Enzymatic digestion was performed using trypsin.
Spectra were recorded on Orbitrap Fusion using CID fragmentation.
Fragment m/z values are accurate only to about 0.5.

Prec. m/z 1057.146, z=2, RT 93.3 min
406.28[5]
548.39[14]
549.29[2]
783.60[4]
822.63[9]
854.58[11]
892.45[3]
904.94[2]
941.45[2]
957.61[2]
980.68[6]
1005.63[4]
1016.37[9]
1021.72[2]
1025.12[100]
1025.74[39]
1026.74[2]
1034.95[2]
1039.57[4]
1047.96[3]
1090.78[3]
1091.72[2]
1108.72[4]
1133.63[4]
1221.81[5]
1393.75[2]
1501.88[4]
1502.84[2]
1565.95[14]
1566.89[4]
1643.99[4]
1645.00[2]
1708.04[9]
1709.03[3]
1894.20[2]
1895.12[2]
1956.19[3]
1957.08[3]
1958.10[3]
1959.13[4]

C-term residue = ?
K, that is, lysine.

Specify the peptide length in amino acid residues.
10 amino acid residues.

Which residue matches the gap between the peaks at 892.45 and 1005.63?
Observed difference: 113.18. Matching residue: leucine or isoleucine (L/I). Residue mass: 113.08.

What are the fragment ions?
548.39: y2 +PK[TMTpro] | 980.68: y3 +K[TMTpro] | 1108.72: y4 +Q | 1221.81: y5 +I | 1708.04: y9 | 854.58: y9++ | 406.28: b1 +[TMTpro]-T | 892.45: b5 | 1005.63: b6 +I | 1133.63: b7 +Q | 1565.95: b8 +K[TMTpro] | 783.60: b8++ | 1090.78: y4-H2O | 549.29: y2 iso1 | 1566.89: b8 iso1 | 1709.03: y9 iso1

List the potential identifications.
  [TMTpro]-TPEM[Oxidation]IIQK[TMTpro]PK[TMTpro] | 0.99